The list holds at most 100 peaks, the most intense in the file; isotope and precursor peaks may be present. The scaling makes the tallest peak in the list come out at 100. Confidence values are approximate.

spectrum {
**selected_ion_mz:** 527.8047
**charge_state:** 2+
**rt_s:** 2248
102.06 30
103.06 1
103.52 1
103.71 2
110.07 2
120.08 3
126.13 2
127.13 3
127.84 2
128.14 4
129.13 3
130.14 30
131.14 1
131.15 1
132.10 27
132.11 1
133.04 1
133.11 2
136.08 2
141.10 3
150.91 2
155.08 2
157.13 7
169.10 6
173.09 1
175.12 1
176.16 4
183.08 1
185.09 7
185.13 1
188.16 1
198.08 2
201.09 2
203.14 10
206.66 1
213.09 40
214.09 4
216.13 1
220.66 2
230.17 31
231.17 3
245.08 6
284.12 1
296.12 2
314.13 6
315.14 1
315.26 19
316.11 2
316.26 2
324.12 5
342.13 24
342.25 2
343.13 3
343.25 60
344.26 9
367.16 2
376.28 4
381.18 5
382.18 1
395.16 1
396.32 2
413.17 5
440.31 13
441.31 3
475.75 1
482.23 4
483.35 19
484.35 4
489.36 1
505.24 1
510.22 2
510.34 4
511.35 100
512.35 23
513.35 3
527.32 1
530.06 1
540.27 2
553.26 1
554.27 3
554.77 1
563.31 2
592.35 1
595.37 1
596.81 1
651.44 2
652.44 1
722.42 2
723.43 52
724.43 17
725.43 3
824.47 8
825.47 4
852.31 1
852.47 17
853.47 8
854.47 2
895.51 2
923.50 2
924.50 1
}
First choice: [TMT6plex]-LPAPDEAI
Match probability: 99%
Mods: a TMT 6/10/11-plex tag on the N-terminus
Chemical formula: C45[13C]4H80N9[15N]O15
Theoretical neutral mass: 1053.5909 Da
Precursor mass error: +3.7 ppm
Organism: Homo sapiens
Measured neutral mass: 1053.595 Da
Labelled peaks: {"102.06": "E immonium", "103.06": "E immonium iso1", "126.13": "reporter ion", "127.13": "reporter ion", "128.14": "reporter ion", "129.13": "reporter ion", "130.14": "reporter ion", "131.14": "reporter ion", "131.15": "reporter ion", "132.10": "y1", "133.11": "y1 iso1", "141.10": "int(PA-CO)", "169.10": "int(PA)", "173.09": "int(EA-CO)", "183.08": "int(EA-H2O)", "185.09": "int(PD-CO)", "185.13": "y2-H2O", "201.09": "int(EA)", "203.14": "y2", "213.09": "int(PD)", "214.09": "int(PD) iso1", "230.17": "tag ion", "231.17": "tag ion iso1", "245.08": "int(DE)", "284.12": "int(APD)", "315.26": "a1", "316.11": "int(DEA)", "316.26": "a1 iso1", "324.12": "int(PDE-H2O)", "342.13": "int(PDE)", "343.13": "int(PDE) iso1", "343.25": "b1", "344.26": "b1 iso1", "381.18": "int(PAPD)", "382.18": "int(PAPD) iso1", "413.17": "int(APDE)", "440.31": "b2", "441.31": "b2 iso1", "483.35": "a3", "484.35": "a3 iso1", "510.22": "int(PAPDE)", "511.35": "b3", "512.35": "b3 iso1", "513.35": "b3 iso2", "723.43": "b5", "724.43": "b5 iso1", "725.43": "b5 iso2", "824.47": "a6", "825.47": "a6 iso1", "852.47": "b6", "853.47": "b6 iso1", "854.47": "b6 iso2", "895.51": "a7", "923.50": "b7", "924.50": "b7 iso1"}

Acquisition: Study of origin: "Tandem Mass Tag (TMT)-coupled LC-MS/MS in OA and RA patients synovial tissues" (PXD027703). Organism of origin: Homo sapiens. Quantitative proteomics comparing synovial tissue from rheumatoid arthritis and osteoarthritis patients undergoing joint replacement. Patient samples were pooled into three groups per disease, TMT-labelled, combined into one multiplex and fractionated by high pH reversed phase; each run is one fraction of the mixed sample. Sample conditions: run type: fraction series; material: synovial tissue; mixed groups: rheumatoid arthritis pools and osteoarthritis pools; extract: high pH reversed-phase peptide fraction. Proteolytic enzyme: trypsin. The measurements used Q Exactive as the mass spectrometer and HCD for fragmentation.